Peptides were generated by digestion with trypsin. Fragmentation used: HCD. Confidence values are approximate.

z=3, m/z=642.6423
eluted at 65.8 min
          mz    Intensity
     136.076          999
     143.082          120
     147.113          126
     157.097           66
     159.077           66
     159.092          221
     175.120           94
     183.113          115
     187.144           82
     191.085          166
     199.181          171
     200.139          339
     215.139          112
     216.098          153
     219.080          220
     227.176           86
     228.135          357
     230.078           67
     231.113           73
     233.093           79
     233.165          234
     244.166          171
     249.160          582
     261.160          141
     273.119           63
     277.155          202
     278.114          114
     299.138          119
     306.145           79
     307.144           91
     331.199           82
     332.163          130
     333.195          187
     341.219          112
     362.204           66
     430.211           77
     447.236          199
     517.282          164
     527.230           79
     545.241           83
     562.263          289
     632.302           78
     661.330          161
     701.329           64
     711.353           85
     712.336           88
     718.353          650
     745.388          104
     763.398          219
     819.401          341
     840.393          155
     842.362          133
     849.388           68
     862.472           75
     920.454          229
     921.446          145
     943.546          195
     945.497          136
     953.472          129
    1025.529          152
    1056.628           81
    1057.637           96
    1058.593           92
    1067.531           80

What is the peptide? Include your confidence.
IYYNTGFFTTGVDNWK (0.99)

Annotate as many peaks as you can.
136.076  imm Y
718.353  y6
249.160  a2
819.401  y7
562.263  y4
920.454  y8
159.092  imm W
277.155  b2
447.236  y3
333.195  y2
661.330  y5
216.098  internal NT
147.113  y1
278.114  internal YN
712.336  b6
545.241  y4-NH3
306.145  internal TGF
430.211  y3-NH3
230.078  internal DN
157.097  internal GV
159.077  internal TG
701.329  y6-NH3
273.119  y4-NH3++

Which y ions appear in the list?
y1, y2, y3, y4, y5, y6, y7 and y8.